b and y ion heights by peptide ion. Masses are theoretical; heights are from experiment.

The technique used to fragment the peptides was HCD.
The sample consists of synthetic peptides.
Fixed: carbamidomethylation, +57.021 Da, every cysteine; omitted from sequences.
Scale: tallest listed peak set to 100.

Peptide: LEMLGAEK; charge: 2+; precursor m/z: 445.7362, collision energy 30
147.113:25 = y_1
243.134:68 = b_2
259.153:2 = y_5++
276.155:16 = y_2
324.673:3 = y_6++
347.193:9 = y_3
374.174:7 = b_3
404.214:56 = y_4
517.298:36 = y_5
648.339:100 = y_6
777.381:44 = y_7

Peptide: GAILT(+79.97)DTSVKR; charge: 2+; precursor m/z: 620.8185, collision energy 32
129.066:9 = b_2
175.119:35 = y_1
242.150:100 = b_3
303.214:13 = y_2
355.234:6 = b_4
489.314:18 = y_4
500.247:16 = y_8++
556.789:16 = y_9++
590.362:59 = y_5
592.308:5 = y_10++
705.389:70 = y_6
886.403:22 = y_7
999.487:19 = y_8

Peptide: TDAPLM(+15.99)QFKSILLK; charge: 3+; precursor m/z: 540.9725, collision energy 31
147.113:13 = y_1
217.082:75 = b_2
260.197:10 = y_2
288.119:12 = b_3
373.281:6 = y_3
562.331:14 = y_9++
573.397:4 = y_5
618.873:18 = y_10++
667.399:100 = y_11++
701.492:3 = y_6
702.918:67 = y_12++
760.431:15 = y_13++
848.560:5 = y_7
976.619:6 = y_8
1123.654:4 = y_9
1236.738:2 = y_10

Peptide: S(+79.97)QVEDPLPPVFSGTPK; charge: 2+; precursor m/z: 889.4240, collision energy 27
147.113:2 = y_1
244.166:7 = y_2
296.064:12 = b_2
395.133:20 = b_3
402.235:3 = y_4
465.258:3 = y_9++
489.267:5 = y_5
524.175:7 = b_4
570.327:4 = y_11++
627.840:3 = y_12++
636.335:9 = y_6
639.202:7 = b_5
832.456:7 = y_8
849.339:10 = b_7
929.509:100 = y_9
1042.593:5 = y_10
1139.646:80 = y_11
1142.513:2 = b_10
1254.673:33 = y_12
1383.715:27 = y_13

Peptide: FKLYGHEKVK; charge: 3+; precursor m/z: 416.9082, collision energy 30
147.113:40 = y_1
246.181:13 = y_2
276.171:19 = b_2
320.692:14 = y_5++
349.203:22 = y_6++
373.703:4 = b_6++
374.276:11 = y_3
389.255:7 = b_3
430.735:49 = y_7++
438.224:2 = b_7++
487.277:100 = y_8++
502.272:4 = b_8++
503.319:20 = y_4
551.324:49 = y_9++
552.318:8 = b_4
640.378:8 = y_5
697.399:48 = y_6
860.462:27 = y_7
973.547:8 = y_8

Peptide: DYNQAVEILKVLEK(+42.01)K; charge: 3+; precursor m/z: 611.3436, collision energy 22
279.098:17 = b_2
317.218:2 = y_2
393.140:4 = b_3
393.758:2 = y_6++
446.261:1 = y_3
450.300:1 = y_7++
506.842:1 = y_8++
521.199:4 = b_4
559.345:2 = y_4
571.363:8 = y_9++
592.236:2 = b_5
620.897:16 = y_10++
637.343:1 = b_11++
656.416:36 = y_11++
658.413:1 = y_5
691.305:1 = b_6
720.445:26 = y_12++
777.467:100 = y_13++

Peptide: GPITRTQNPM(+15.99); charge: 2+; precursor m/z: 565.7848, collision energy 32
155.081:12 = b_2
166.053:11 = y_1
263.106:100 = y_2
268.166:2 = b_3
369.213:1 = b_4
377.149:5 = y_3
434.735:2 = b_8++
483.262:2 = b_9++
525.314:3 = b_5
626.362:2 = b_6
754.421:12 = b_7
762.356:4 = y_6
863.404:15 = y_7
868.464:79 = b_8
976.488:6 = y_8

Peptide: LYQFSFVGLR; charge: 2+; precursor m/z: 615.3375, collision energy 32
175.119:9 = y_1
277.155:20 = b_2
288.203:2 = y_2
345.224:27 = y_3
405.213:13 = b_3
444.293:18 = y_4
552.282:1 = b_4
591.361:19 = y_5
678.393:61 = y_6
825.462:100 = y_7
953.520:81 = y_8
1116.584:11 = y_9

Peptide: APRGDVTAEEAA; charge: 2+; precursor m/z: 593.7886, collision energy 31
161.092:46 = y_2
290.135:8 = y_3
349.185:14 = b_7++
384.704:23 = b_8++
449.225:64 = b_9++
497.247:8 = b_5
513.746:38 = b_10++
549.265:4 = b_11++
596.315:20 = b_6
697.363:48 = b_7
768.400:75 = b_8
897.442:100 = b_9
1026.485:66 = b_10

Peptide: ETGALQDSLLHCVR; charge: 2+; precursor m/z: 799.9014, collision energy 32
175.119:35 = y_1
231.098:8 = b_2
274.187:16 = y_2
288.119:27 = b_3
359.156:42 = b_4
434.218:60 = y_3
442.742:4 = y_7++
472.240:15 = b_5
500.256:4 = y_8++
564.285:9 = y_9++
571.277:100 = y_4
583.296:3 = b_11++
600.299:4 = b_6
620.827:24 = y_10++
656.346:7 = y_11++
684.361:61 = y_5
684.856:23 = y_12++
715.326:3 = b_7
735.380:10 = y_13++
797.445:25 = y_6
802.358:3 = b_8
884.477:77 = y_7
915.442:2 = b_9
999.504:94 = y_8
1028.526:2 = b_10
1127.563:91 = y_9
1165.585:3 = b_11
1240.647:38 = y_10
1311.684:4 = y_11
1368.705:10 = y_12

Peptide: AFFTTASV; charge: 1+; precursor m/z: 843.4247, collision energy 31
205.118:37 = y_2
219.113:100 = b_2
276.155:17 = y_3
366.181:53 = b_3
377.203:5 = y_4
467.229:28 = b_4
478.251:8 = y_5
568.277:12 = b_5
639.314:8 = b_6
726.346:4 = b_7

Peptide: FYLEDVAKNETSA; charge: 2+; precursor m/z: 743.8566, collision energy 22
177.087:52 = y_2
278.135:23 = y_3
311.139:99 = b_2
424.223:30 = b_3
553.266:25 = b_4
588.791:12 = y_11++
605.293:17 = b_10++
649.315:30 = y_6
655.817:38 = b_11++
668.293:25 = b_5
670.322:59 = y_12++
699.333:100 = b_12++
720.352:59 = y_7
767.361:28 = b_6
819.421:22 = y_8
838.398:21 = b_7
934.448:58 = y_9
1063.490:50 = y_10
1176.574:47 = y_11
1209.579:27 = b_10
1310.626:35 = b_11